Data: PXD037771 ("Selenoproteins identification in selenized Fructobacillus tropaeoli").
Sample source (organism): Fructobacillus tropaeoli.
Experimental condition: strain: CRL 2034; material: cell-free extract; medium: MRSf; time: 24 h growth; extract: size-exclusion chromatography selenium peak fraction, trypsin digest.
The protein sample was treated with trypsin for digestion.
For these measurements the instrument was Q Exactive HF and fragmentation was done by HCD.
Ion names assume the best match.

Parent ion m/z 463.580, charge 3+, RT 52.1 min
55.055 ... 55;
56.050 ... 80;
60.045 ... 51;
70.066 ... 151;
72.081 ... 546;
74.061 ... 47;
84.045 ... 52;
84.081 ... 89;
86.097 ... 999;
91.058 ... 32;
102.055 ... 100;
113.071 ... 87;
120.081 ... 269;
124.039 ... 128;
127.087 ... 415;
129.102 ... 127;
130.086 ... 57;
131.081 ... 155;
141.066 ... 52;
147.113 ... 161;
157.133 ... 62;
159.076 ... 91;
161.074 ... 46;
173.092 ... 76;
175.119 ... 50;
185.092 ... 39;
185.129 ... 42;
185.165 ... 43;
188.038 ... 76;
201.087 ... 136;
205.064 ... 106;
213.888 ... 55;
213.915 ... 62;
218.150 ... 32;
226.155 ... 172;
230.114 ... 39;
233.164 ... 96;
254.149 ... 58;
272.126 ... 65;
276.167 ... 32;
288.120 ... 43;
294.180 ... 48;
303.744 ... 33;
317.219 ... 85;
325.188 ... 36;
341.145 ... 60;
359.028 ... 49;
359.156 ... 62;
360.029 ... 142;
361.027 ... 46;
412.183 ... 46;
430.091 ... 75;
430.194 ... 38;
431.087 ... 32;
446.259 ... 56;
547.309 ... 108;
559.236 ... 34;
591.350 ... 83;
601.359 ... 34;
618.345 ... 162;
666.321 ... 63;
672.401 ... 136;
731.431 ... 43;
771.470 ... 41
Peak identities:
147.113 → y1 +K
74.061 → y1^2
317.219 → y3 +GL
446.259 → y4 +E
547.309 → y5 +T
618.345 → y6 +A
731.431 → y7 +L
159.076 → b2 +SA
230.114 → b3 +A
359.156 → b4 +E
430.194 → b5 +A
559.236 → b6 +E
129.102 → y1-H2O
130.086 → y1-NH3
141.066 → b2-H2O
341.145 → b4-H2O
412.183 → b5-H2O
60.045 → a1
131.081 → a2
157.133 → internal LA-CO
173.092 → internal AT
185.129 → internal LA
201.087 → internal AE
272.126 → internal AAE
288.120 → internal TEG
72.081 → immonium V
84.045 → immonium E-H2O
84.081 → immonium K-NH3
86.097 → immonium L/I
102.055 → immonium E
Peptide: SAAEAEVLATEGLK
Conf.: almost certain, 99%
Mods: none; Formula: C59H101N15O23; Calculated mass: 1387.7195 Da; Backbone bonds with an ion: 11 of 13; Source protein: Phosphoketolase (FTRO_0080320, A0A3F3H105); Residues: 612-625; Species: Fructobacillus tropaeoli; Observed mass: 1387.718 Da; Specificity: one end was not made by the enzyme; Residues the ladder does not order: S1-A2, G12-L13